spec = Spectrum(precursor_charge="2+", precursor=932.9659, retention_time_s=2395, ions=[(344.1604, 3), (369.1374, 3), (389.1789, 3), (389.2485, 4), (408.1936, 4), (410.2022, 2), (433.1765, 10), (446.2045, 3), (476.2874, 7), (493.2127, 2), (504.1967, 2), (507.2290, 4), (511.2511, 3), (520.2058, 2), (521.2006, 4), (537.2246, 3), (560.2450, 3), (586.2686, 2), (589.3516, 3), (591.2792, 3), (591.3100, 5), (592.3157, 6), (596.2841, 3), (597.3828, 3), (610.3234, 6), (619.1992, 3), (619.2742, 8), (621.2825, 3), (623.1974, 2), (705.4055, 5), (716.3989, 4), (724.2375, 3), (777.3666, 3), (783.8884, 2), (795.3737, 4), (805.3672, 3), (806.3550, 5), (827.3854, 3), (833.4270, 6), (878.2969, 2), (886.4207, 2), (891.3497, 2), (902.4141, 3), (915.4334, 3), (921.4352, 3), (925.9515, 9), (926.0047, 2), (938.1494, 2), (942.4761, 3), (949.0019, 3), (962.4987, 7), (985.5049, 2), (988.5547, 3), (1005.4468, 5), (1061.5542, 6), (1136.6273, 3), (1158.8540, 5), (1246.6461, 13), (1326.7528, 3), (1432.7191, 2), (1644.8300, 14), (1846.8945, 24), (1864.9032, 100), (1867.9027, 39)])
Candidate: YGPDSVWVQEIN[Deamidated]SLTR (confidence 90%)
Formula: C83H125N21O28; Matched intensity: 44%; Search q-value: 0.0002; From protein: Autotransporter protein (CCNA_00290, A0A0H3C5K7); Stretches of unproven order: Y1-G2, P3-D4, V8-Q9, E10-I11, L14-R16
Fragment annotation: 389.2485 y3, 476.2874 y4, 591.3100 y5, 833.4270 y7, 1246.6461 y10, 1432.7191 y12, 1644.8300 y14, 433.1765 b4, 520.2058 b5, 619.2742 b6, 805.3672 b7, 886.4207 b8-H2O, 591.2792 a6, 1864.9032 parent

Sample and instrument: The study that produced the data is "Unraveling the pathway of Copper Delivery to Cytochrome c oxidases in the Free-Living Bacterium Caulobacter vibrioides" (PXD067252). Organism(s): Caulobacter vibrioides NA1000. Recorded for this sample: strain: NA1000; material: whole cells. Proteolysis was carried out with trypsin. MS/MS acquired on timsTOF Pro.